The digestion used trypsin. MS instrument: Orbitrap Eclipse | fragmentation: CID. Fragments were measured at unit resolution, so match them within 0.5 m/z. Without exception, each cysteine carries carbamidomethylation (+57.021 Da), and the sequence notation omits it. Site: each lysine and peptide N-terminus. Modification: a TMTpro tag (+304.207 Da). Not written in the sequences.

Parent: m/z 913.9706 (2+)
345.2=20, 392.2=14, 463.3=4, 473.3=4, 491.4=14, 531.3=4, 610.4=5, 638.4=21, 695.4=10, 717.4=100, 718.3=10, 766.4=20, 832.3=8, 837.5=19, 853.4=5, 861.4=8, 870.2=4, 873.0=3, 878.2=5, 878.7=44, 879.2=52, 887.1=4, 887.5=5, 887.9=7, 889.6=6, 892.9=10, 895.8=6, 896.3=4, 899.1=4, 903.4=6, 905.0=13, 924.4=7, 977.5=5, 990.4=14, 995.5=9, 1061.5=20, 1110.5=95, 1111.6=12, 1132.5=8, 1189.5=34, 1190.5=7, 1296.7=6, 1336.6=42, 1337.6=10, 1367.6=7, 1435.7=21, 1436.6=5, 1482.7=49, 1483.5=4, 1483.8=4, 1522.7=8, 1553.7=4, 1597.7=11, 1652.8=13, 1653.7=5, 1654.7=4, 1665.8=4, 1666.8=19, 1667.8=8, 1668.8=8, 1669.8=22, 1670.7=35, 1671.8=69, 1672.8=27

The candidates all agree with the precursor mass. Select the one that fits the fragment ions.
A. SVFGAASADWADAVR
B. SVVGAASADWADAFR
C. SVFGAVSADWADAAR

Result: A, SVFGAASADWADAVR.

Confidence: 0.99
Ions assigned: [(345.2, "y3"), (392.2, "b1"), (463.3, "a2"), (473.3, "b2-H2O"), (491.4, "b2"), (531.3, "y5"), (610.4, "a3"), (638.4, "b3"), (695.4, "b4"), (717.4, "y6"), (718.3, "y6 M+1"), (766.4, "b5"), (832.3, "y7"), (837.5, "b6"), (903.4, "y8"), (905.0, "p-H2O(2+)"), (924.4, "b7"), (977.5, "b8-H2O"), (990.4, "y9"), (995.5, "b8"), (1061.5, "y10"), (1110.5, "b9"), (1111.6, "b9 M+1"), (1132.5, "y11"), (1189.5, "y12"), (1190.5, "y12 M+1"), (1296.7, "b10"), (1336.6, "y13"), (1337.6, "y13 M+1"), (1367.6, "b11"), (1435.7, "y14"), (1436.6, "y14 M+1"), (1482.7, "b12"), (1553.7, "b13"), (1652.8, "b14"), (1653.7, "b14 M+1")]